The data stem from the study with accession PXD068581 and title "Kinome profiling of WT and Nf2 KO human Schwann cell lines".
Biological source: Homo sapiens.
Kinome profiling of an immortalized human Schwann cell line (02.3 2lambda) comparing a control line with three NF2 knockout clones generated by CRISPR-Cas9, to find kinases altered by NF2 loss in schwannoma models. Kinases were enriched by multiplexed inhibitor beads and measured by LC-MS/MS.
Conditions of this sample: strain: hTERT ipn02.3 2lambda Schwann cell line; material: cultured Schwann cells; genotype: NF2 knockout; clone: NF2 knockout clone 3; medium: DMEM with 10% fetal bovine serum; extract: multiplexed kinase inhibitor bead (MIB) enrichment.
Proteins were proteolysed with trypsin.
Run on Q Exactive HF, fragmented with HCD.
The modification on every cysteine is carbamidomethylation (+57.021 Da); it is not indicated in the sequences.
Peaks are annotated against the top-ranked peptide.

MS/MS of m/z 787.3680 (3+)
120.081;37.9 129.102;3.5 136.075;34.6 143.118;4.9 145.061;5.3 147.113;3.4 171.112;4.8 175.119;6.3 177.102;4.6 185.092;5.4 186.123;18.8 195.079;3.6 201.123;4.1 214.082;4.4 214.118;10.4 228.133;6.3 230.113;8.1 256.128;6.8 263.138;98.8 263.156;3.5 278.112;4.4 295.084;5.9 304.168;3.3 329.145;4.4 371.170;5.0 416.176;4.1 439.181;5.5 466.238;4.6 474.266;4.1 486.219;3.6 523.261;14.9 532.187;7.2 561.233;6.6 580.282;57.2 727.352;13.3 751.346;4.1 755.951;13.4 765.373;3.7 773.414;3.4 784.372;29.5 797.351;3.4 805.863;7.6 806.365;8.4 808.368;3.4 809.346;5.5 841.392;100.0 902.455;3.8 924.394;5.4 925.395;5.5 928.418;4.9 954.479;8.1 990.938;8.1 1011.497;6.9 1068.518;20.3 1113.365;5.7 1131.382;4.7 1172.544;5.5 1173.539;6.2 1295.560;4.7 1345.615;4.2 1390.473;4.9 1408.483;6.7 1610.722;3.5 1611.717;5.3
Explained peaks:
263.138	y2 +PF
214.118	b2 +NV
329.145	b3 +D
416.176	b4 +S
784.372	b8
1172.544	b11 +HNH
1610.722	b15
805.863	b15 2+
797.351	b15-NH3 2+
990.938	b19-H2O 2+
186.123	a2
256.128	int(SAP)
439.181	int(PPED)
486.219	int(PHNH)
120.081	F immonium
806.365	b15 2+ isotope
1173.539	b11 isotope
1611.717	b15 isotope
Putative IDs:
#1 NVDSLSAPHNHPPEDPFGSVPF (confidence 75%)
Observed mass: 2359.082 Da